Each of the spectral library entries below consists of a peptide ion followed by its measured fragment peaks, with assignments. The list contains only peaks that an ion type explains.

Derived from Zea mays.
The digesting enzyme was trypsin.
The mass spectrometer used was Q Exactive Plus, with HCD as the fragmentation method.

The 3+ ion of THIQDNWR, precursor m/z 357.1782
101.072:11% Imm-Q
110.072:72% Imm-H
112.088:9% Imm-R-17
159.093:13% Imm-W
172.590:21% y2-17(2+)
175.120:65% y1
211.119:9% a2
221.101:20% b2-18
239.115:100% b2
344.175:8% y2-17
352.200:45% b3
361.199:52% y2
458.217:23% y3-17
475.243:19% y3
573.244:15% y4-17
590.272:12% y4
ID confidence: 0.99

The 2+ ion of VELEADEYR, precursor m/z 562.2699
102.056:29% Imm-E
112.088:5% Imm-R-17
136.076:37% Imm-Y
158.094:8% y1-17
175.120:33% y1
201.124:94% a2
215.140:24% EL-28 internal
225.124:4% EL-18 internal
229.119:92% b2
230.118:10% b2 isotope
243.135:15% EL internal
316.115:5% EAD internal
321.159:5% y2-17
338.183:25% y2
342.206:5% b3
467.227:27% y3
582.252:21% y4
653.293:64% y5
764.325:9% y6-18
782.335:70% y6
895.420:100% y7
1006.452:8% y8-18
1007.438:6% y8-17
1024.462:26% y8
ID confidence: 0.99

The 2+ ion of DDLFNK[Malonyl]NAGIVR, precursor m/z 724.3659
120.082:91% Imm-F
158.093:6% y1-17
175.120:67% y1
203.068:12% a2
231.062:57% b2
274.188:42% y2
316.152:23% a3
344.147:64% b3
387.274:9% y3
444.296:43% y4
491.215:6% b4
515.332:41% y5
629.376:100% y6
ID confidence: 0.99

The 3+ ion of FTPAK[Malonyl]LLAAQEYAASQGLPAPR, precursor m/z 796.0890
101.072:7% Imm-Q
102.056:5% Imm-E
120.081:7% Imm-F
136.076:49% Imm-Y
143.082:4% AA internal
169.098:4% PA internal
175.120:4% y1
200.104:8% AQ internal
216.099:5% SQ internal
221.129:13% a2
235.109:4% YA internal
249.124:11% b2
255.146:12% y2-17
258.109:9% QE internal
271.141:4% AAQ internal
272.172:19% y2
273.120:6% SQG internal
329.146:6% AQE internal
339.204:21% GLPA internal
343.210:5% y3
383.193:4% PAK[Malonyl] internal
400.183:5% AAQE internal
423.238:6% y4-17
429.245:3% b7(2+)
440.263:100% y4
464.763:5% b8(2+)
500.281:3% b9(2+)
553.347:14% y5
610.369:47% y6
631.309:4% b5
680.400:3% PAK[Malonyl]LLA internal
721.408:3% y7-17
738.430:17% y7
744.395:5% b6
825.461:38% y8
857.480:4% b7
896.498:37% y9
967.535:27% y10
1130.600:15% y11
1259.643:8% y12
ID confidence: 0.99